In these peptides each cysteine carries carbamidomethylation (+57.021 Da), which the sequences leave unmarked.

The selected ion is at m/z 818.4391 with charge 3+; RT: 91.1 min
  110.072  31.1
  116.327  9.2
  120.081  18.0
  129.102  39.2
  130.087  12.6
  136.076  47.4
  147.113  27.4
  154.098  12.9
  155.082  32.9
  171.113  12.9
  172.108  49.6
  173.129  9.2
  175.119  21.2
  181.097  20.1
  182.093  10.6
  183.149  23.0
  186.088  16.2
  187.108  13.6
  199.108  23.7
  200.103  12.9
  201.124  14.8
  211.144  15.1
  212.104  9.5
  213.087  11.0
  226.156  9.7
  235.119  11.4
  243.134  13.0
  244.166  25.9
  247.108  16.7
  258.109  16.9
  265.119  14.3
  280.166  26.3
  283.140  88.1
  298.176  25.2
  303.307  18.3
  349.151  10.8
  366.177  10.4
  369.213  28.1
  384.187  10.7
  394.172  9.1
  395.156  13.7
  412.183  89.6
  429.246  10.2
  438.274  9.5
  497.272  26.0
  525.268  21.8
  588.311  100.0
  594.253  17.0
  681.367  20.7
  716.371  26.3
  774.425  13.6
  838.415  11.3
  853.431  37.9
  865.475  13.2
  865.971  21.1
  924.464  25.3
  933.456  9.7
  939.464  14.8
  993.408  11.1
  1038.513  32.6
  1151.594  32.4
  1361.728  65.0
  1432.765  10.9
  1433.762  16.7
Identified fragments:
y1: 175.119
y5: 588.311
y6: 716.371
y7: 853.431
y8: 924.464
y9: 1038.513
y10: 1151.594
y12: 1361.728
y12^2: 681.367
y13: 1432.765
y16^2: 865.475
b2: 200.103
b2-H2O: 182.093
b6-NH3: 594.253
a2: 172.108
int(PTV-H2O): 280.166
int(PGQ): 283.140
int(PTV): 298.176
int(PTVA): 369.213
int(PGQE): 412.183
int(PILN): 438.274
int(PGQEL): 525.268
Imm-H: 110.072
y16^2 isotope: 865.971
y13 isotope: 1433.762
Assignment: QAPGQELPTVAPILNAHQPSTQR (prob. 99%)
Mods: none
Formula: C106H173N33O34
Calculated monoisotopic mass: 2452.2823 Da
Matched intensity: 56%
Backbone bonds with an ion: 11 of 22
Neutral mass: 2452.295 Da

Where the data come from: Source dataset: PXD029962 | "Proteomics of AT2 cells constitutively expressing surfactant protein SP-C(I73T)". organism=Mus musculus. Protein cleavage by trypsin. Spectra were recorded on Q Exactive HF using HCD fragmentation.